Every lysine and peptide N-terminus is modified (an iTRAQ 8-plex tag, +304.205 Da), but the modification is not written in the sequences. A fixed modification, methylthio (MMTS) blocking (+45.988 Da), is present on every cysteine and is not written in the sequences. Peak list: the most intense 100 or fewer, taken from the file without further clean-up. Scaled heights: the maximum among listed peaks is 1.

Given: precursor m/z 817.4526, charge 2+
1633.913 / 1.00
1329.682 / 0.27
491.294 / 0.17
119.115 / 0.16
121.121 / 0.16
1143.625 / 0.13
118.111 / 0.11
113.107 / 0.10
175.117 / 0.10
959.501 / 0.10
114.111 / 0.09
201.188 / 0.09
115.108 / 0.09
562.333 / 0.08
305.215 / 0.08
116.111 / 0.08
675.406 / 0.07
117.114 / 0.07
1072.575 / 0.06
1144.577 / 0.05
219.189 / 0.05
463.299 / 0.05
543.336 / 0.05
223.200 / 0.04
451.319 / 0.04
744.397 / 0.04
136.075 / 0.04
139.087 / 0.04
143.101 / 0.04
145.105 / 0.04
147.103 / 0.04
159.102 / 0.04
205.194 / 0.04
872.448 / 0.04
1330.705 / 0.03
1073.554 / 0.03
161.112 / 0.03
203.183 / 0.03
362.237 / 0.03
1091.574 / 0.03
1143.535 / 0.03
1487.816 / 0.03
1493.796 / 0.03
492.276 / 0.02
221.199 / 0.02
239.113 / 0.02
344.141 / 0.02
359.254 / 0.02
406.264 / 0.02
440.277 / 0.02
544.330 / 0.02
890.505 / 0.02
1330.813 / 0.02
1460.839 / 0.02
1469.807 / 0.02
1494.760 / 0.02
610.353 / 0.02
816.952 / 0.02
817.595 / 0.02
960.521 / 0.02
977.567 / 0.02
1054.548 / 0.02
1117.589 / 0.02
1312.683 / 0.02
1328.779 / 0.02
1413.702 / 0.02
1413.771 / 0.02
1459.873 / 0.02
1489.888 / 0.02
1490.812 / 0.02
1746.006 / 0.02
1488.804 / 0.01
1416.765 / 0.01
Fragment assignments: y(1) +R = 175.117 | y(7) = 744.397 | y(8) +Q = 872.448 | y(9) +S = 959.501 | y(10) +L = 1072.575 | y(11) +A = 1143.625 | b(1) +W = 491.294 | b(2) +A = 562.333 | b(3) +L = 675.406 | b(5) +SQ = 890.505 | b(7) +SN = 1091.574 | y(10)-H2O = 1054.548 | b(6)-NH3 = 960.521 | b(7)-H2O = 1073.554 | b(10)-NH3 = 1329.682 | a(1) = 463.299 | intact tag = 305.215 | tag reporter = 113.107 | tag reporter = 114.111 | tag reporter = 115.108 | tag reporter = 116.111 | tag reporter = 117.114 | tag reporter = 118.111 | tag reporter = 119.115 | tag reporter = 121.121
Peptide candidates: {"WALSQSNPSALR": "99%"}
PTMs: only the fixed ones
Share of listed intensity explained: 48%
Bond coverage: 7 of 11
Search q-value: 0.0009
Taxon: Homo sapiens
Neutral mass: 1632.891 Da
Residues whose order the peaks leave open: S6-N7, P8-L11

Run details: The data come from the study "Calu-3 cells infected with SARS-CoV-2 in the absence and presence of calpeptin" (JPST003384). Species: Homo sapiens. Experimental condition: strain: Calu-3; material: cells. Protein digestion was performed with trypsin. For these measurements the instrument was TripleTOF 5600.